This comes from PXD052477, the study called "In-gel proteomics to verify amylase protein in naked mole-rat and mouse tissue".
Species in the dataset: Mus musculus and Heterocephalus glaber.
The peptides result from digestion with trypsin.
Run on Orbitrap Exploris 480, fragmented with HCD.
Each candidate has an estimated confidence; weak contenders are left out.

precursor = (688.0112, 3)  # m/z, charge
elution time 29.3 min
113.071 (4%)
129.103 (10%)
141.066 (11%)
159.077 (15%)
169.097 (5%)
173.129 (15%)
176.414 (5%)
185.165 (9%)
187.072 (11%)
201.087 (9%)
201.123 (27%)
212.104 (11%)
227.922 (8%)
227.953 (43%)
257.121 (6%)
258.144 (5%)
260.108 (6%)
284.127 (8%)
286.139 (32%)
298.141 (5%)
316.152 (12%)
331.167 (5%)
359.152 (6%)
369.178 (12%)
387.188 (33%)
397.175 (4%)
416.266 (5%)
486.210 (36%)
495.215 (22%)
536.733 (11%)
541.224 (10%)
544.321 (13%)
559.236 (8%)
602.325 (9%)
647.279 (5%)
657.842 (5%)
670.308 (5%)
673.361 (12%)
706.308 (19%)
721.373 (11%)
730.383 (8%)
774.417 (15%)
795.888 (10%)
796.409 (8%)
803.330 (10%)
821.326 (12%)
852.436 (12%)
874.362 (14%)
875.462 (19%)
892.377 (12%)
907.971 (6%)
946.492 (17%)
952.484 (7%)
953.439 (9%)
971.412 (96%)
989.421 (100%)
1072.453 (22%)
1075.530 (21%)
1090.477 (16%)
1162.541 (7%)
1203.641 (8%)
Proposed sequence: GTAELMQQKEATTEQQLR - 0.99
Modified residues: none
Chemical formula: C84H144N26O32S
Share of listed intensity explained: 24%
Backbone bonds with an ion: 12 of 17
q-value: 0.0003
Protein: Betaine--homocysteine S-methyltransferase 1 (BHMT, A0A0N8EUD2)
Protein positions: 486-503
Taxon: Heterocephalus glaber
Neutral mass: 2061.012 Da
What each peak is:
113.071 (4%) [none]
129.103 (10%) [none]
141.066 (11%) [b2-H2O]
159.077 (15%) [b2]
169.097 (5%) [none]
173.129 (15%) [none]
176.414 (5%) [none]
185.165 (9%) [none]
187.072 (11%) [none]
201.087 (9%) [none]
201.123 (27%) [none]
212.104 (11%) [b3-H2O]
227.922 (8%) [none]
227.953 (43%) [none]
257.121 (6%) [none]
258.144 (5%) [none]
260.108 (6%) [none]
284.127 (8%) [none]
286.139 (32%) [none]
298.141 (5%) [none]
316.152 (12%) [none]
331.167 (5%) [none]
359.152 (6%) [b4]
369.178 (12%) [none]
387.188 (33%) [none]
397.175 (4%) [none]
416.266 (5%) [y3]
486.210 (36%) [none]
495.215 (22%) [none]
536.733 (11%) [none]
541.224 (10%) [none]
544.321 (13%) [y4]
559.236 (8%) [none]
602.325 (9%) [y10(2+)]
647.279 (5%) [none]
657.842 (5%) [y11-NH3(2+)]
670.308 (5%) [none]
673.361 (12%) [y5]
706.308 (19%) [none]
721.373 (11%) [y12-H2O(2+)]
730.383 (8%) [y12(2+)]
774.417 (15%) [y6]
795.888 (10%) [y13(2+)]
796.409 (8%) [none]
803.330 (10%) [none]
821.326 (12%) [none]
852.436 (12%) [y14(2+)]
874.362 (14%) [none]
875.462 (19%) [y7]
892.377 (12%) [none]
907.971 (6%) [y15-H2O(2+)]
946.492 (17%) [y8]
952.484 (7%) [y16(2+)]
953.439 (9%) [none]
971.412 (96%) [none]
989.421 (100%) [none]
1072.453 (22%) [none]
1075.530 (21%) [y9]
1090.477 (16%) [none]
1162.541 (7%) [none]
1203.641 (8%) [y10]